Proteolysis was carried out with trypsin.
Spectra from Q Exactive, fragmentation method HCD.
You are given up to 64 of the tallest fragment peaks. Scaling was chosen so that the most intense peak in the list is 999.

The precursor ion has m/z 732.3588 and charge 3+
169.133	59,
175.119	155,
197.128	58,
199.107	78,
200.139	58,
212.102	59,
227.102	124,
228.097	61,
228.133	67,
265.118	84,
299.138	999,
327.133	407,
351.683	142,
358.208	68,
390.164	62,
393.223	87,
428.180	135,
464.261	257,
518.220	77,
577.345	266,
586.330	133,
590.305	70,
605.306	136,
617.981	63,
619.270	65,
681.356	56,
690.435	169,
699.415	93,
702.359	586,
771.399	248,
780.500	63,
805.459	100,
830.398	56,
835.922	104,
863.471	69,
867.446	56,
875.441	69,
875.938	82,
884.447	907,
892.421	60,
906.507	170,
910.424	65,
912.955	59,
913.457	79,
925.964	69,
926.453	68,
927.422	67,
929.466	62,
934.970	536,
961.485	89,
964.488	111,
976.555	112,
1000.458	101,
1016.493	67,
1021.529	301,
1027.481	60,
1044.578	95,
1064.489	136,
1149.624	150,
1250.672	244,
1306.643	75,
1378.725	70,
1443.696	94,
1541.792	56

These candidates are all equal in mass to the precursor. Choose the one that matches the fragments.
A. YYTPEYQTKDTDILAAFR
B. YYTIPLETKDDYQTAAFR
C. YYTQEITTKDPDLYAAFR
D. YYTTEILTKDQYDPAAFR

Option A: YYTPEYQTKDTDILAAFR.

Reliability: 0.99
Explained peaks: 299.138 = a2, 884.447 = y15²⁺, 934.970 = y16²⁺, 327.133 = b2, 1021.529 = y9, 577.345 = y5, 464.261 = y4, 771.399 = y13²⁺, 1250.672 = y11, 906.507 = y8, 690.435 = y6, 175.119 = y1, 1149.624 = y10, 428.180 = b3, 227.102 = PE internal, 835.922 = y14²⁺, 805.459 = y7, 393.223 = y3, 265.118 = YT internal, 875.938 = y15-NH3²⁺, 199.107 = TP internal, 518.220 = PEYQ internal, 1378.725 = y12, 925.964 = y16-H2O²⁺, 875.441 = y15-H2O²⁺, 926.453 = y16-NH3²⁺, 358.208 = QTK internal, 1016.493 = y17²⁺, 619.270 = PEYQT internal, 390.164 = PEY internal, 681.356 = y12-NH3²⁺, 1541.792 = y13